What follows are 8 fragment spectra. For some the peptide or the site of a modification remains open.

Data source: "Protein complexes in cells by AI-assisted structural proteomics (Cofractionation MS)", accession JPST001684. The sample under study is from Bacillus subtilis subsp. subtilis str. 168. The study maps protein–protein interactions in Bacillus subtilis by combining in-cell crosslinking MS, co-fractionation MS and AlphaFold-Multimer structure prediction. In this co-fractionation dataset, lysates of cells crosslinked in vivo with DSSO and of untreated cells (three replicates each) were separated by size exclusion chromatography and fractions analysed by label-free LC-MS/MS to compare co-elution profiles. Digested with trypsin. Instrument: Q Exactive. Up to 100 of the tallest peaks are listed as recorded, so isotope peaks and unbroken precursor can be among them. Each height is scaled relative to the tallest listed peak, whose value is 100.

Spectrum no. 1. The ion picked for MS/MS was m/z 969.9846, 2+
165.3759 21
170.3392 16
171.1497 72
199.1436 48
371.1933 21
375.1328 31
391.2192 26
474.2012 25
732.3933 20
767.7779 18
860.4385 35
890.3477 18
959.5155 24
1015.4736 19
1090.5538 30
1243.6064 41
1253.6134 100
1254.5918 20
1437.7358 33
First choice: VVGDMALYMVQNNLTE(+14.02)K, probability 0.85
Ions assigned: 171.1497 a(2), 199.1436 b(2), 371.1933 b(4), 375.1328 int. GDMA, 391.2192 y(3), 732.3933 y(6), 860.4385 y(7), 959.5155 y(8), 1090.5538 y(9), 1253.6134 y(10), 1437.7358 y(12)

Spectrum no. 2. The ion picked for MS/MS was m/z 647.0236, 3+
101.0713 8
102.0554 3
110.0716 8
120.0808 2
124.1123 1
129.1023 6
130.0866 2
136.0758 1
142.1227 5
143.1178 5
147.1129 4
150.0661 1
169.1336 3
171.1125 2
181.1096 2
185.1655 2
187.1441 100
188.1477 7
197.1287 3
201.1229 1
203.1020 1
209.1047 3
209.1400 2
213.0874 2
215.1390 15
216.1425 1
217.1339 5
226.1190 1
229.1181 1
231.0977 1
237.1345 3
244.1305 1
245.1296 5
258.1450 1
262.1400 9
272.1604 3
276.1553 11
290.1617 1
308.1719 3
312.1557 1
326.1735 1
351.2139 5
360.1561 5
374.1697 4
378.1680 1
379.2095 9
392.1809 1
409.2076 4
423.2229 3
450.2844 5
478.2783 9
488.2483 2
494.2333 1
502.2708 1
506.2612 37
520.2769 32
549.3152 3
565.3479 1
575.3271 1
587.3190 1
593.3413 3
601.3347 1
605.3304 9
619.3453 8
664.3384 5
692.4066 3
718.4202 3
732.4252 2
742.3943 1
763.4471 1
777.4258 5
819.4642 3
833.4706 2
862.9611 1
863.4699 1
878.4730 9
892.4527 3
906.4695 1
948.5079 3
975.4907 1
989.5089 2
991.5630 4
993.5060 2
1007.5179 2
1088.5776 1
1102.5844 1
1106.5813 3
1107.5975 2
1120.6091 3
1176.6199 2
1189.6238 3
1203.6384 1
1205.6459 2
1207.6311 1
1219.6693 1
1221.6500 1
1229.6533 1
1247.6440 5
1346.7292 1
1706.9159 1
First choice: unassigned

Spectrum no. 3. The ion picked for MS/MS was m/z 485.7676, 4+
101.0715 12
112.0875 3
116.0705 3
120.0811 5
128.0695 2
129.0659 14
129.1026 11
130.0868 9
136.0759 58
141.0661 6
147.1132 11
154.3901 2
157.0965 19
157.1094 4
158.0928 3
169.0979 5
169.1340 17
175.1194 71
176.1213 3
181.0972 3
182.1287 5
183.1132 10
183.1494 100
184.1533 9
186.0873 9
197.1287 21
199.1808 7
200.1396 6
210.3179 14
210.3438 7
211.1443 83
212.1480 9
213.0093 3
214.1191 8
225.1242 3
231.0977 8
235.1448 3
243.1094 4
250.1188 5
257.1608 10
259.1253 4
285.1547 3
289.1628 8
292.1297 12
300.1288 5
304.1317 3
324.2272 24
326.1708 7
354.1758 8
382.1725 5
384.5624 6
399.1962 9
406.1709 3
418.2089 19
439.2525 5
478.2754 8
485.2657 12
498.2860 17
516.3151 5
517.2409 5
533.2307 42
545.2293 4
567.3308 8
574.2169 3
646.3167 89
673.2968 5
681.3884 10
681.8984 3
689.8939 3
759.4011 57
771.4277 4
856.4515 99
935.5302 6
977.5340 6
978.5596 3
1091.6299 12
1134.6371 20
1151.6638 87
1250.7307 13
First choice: VGGANYQVPVE(+14.02)VRPERR, probability 0.25; or VGGANYQVPVEVRPE(+14.02)RR, probability 0.25; or VGGANYQVPVEVRPER(+14.02)R, probability 0.20; or VGGANYQVPVEVR(+14.02)PERR, probability 0.20
Ions assigned, taking the likeliest candidate: 101.0715 Q immonium, 112.0875 R-NH3 immonium, 129.1026 a(2), 136.0759 Y immonium, 157.0965 b(2), 157.1094 y(1)-H2O, 158.0928 y(1)-NH3, 175.1194 y(1), 176.1213 y(1)+i, 186.0873 int. GGA, 214.1191 b(3), 243.1094 int. GAN, 257.1608 a(4), 285.1547 b(4), 300.1288 int. GGAN, 382.1725 b(5)-NH3, 384.5624 y(9)(3+), 399.1962 b(5), 406.1709 int. NYQ, 439.2525 int. VPVE(+14.02), 478.2754 y(7)(2+), 545.2293 b(6)-NH3, 567.3308 y(9)-H2O(2+), 673.2968 b(7)-NH3, 681.3884 y(11)-NH3(2+), 689.8939 y(11)(2+), 771.4277 y(12)(2+), 1134.6371 y(9)-NH3, 1151.6638 y(9), 1250.7307 y(10)

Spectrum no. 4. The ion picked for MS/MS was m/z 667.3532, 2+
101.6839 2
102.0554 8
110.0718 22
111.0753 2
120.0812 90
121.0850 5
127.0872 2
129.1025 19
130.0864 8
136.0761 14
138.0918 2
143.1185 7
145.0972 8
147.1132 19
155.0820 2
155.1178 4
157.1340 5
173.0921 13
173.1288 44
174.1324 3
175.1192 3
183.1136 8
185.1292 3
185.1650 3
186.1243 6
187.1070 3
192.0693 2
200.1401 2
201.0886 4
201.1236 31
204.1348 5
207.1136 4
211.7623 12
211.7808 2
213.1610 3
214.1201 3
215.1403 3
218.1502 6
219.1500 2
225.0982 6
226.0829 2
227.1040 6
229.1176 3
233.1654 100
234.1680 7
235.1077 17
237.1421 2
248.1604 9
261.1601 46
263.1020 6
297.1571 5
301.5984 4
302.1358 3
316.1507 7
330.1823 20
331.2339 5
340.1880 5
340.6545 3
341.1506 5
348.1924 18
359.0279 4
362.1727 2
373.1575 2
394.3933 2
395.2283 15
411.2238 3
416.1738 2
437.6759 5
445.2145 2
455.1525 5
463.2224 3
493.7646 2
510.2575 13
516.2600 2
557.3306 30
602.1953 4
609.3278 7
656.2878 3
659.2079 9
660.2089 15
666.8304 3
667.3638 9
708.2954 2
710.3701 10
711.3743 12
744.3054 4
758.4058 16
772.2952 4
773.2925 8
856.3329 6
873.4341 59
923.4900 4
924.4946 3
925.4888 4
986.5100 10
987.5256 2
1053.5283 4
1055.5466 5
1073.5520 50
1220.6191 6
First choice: IFSLN(+0.98)SNPELAK, probability 0.99
Ions assigned: 102.0554 E immonium, 120.0812 F immonium, 121.0850 F immonium+i, 129.1025 y(1)-H2O, 130.0864 y(1)-NH3, 147.1132 y(1), 157.1340 int. LA-CO, 185.1292 int. LA, 200.1401 y(2)-H2O, 201.1236 y(2)-NH3, 207.1136 int. FS-CO, 218.1502 y(2), 227.1040 int. PE, 229.1176 int. LN(+0.98), 233.1654 a(2), 234.1680 a(2)+i, 235.1077 int. FS, 261.1601 b(2), 316.1507 int. SLN(+0.98), 330.1823 b(3)-H2O, 331.2339 y(3), 340.1880 int. PEL, 348.1924 b(3), 411.2238 int. PELA, 463.2224 int. FSLN(+0.98), 493.7646 y(9)(2+), 557.3306 y(5), 758.4058 y(7), 873.4341 y(8), 986.5100 y(9), 1055.5466 y(10)-H2O, 1073.5520 y(10), 1220.6191 y(11)

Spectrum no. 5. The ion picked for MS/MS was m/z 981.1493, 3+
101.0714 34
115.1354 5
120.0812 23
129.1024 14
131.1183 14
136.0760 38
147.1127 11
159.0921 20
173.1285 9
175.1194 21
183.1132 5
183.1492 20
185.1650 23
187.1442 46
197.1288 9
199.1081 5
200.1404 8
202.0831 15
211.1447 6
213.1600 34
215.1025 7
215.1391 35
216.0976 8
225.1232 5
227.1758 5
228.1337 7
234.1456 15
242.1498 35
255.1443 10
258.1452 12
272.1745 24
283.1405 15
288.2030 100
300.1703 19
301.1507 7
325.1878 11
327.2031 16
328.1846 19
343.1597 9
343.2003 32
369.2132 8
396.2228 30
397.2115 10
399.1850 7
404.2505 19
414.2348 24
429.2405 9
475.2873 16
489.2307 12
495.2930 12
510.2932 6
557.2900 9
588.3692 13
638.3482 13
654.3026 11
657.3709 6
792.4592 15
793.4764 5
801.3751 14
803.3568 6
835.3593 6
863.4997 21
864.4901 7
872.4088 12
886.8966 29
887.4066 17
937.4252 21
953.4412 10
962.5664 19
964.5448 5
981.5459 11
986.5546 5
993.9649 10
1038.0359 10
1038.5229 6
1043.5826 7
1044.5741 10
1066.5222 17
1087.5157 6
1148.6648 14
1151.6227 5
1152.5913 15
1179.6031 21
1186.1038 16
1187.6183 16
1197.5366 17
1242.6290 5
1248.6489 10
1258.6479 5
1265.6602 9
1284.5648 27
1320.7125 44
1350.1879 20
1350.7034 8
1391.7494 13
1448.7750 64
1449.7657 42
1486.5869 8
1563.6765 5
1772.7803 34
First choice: TLQVDVLWLTPIYDSPQHDN(-17.03)GYDIR, probability 0.35
Ions assigned: 101.0714 Q immonium, 136.0760 Y immonium, 159.0921 W immonium, 175.1194 y(1), 187.1442 a(2), 197.1288 b(2)-H2O, 215.1391 b(2), 288.2030 y(2), 325.1878 b(3)-H2O, 328.1846 int. DVL, 343.1597 int. QVD, 343.2003 b(3), 557.2900 b(5), 638.3482 b(6)-H2O, 835.3593 y(7), 886.8966 y(15)(2+), 937.4252 y(16)(2+), 993.9649 y(17)(2+), 1197.5366 y(10), 1284.5648 y(11), 1772.7803 y(15)

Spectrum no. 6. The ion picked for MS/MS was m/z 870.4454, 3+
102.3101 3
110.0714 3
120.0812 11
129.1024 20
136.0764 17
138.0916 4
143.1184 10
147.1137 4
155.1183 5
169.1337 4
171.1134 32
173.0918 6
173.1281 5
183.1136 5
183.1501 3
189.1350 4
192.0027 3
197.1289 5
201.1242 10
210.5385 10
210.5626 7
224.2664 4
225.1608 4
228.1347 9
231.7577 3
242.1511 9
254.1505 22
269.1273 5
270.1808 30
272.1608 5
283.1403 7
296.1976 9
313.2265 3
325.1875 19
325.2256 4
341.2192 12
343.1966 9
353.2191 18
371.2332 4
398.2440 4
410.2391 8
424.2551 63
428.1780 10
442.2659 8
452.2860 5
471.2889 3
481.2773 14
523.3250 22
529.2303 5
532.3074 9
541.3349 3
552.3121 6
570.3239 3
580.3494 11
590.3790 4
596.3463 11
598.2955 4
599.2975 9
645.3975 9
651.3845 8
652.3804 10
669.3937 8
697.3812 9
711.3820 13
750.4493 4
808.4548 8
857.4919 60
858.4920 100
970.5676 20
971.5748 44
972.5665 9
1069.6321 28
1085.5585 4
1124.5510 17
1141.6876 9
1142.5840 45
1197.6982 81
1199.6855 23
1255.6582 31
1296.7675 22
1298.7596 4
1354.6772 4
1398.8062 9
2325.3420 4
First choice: DGKPVVTPSQDMVLGNYYLTLER(+14.02), probability 0.25; or DGKPVVTPSQDMVLGNYYLTLE(+14.02)R, probability 0.15
Ions assigned, taking the likeliest candidate: 136.0764 Y immonium, 189.1350 y(1), 283.1403 b(3)-H2O, 532.3074 y(4), 596.3463 b(6), 645.3975 y(5), 669.3937 a(7), 697.3812 b(7), 808.4548 y(6), 1085.5585 y(8), 1124.5510 b(11), 1142.5840 y(9), 1255.6582 y(10), 1354.6772 b(13)

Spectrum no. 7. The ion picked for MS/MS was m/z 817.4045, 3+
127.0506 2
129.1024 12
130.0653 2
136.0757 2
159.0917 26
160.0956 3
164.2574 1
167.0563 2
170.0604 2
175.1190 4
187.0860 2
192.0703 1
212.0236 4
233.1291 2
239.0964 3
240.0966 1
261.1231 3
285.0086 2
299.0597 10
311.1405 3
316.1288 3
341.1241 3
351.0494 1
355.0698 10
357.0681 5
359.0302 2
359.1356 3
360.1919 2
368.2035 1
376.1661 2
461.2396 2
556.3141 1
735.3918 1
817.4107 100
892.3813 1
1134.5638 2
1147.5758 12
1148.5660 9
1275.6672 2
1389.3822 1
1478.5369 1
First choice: GDWENPYVTLKPEYE(+14.02)AQQIR, probability 0.20; or GDWENPYVTLKPE(+14.02)YEAQQIR, probability 0.15
Ions assigned, taking the likeliest candidate: 136.0757 Y immonium, 159.0917 W immonium, 160.0956 W immonium+i, 175.1190 y(1), 341.1241 b(3)-H2O, 359.1356 b(3), 360.1919 int. PYV, 461.2396 y(7)(2+), 1147.5758 y(9), 1275.6672 y(10)

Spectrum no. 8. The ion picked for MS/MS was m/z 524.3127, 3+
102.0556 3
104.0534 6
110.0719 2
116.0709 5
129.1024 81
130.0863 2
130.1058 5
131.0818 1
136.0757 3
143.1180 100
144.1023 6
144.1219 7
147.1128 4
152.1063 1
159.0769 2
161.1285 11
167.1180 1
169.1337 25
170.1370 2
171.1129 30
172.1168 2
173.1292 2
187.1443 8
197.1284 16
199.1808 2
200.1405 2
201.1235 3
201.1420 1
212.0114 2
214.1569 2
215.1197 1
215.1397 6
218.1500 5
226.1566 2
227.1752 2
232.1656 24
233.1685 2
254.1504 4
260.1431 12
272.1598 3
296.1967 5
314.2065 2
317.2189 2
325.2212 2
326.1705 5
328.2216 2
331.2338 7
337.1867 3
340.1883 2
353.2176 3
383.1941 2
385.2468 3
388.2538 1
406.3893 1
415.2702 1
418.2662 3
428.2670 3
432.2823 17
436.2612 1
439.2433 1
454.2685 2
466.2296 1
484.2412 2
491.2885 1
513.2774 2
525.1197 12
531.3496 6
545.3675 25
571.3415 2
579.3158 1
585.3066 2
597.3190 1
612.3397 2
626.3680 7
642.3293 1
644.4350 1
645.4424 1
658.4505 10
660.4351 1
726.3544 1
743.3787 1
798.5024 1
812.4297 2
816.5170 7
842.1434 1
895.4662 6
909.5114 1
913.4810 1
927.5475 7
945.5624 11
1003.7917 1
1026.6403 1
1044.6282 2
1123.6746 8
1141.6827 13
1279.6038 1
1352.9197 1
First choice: no confident match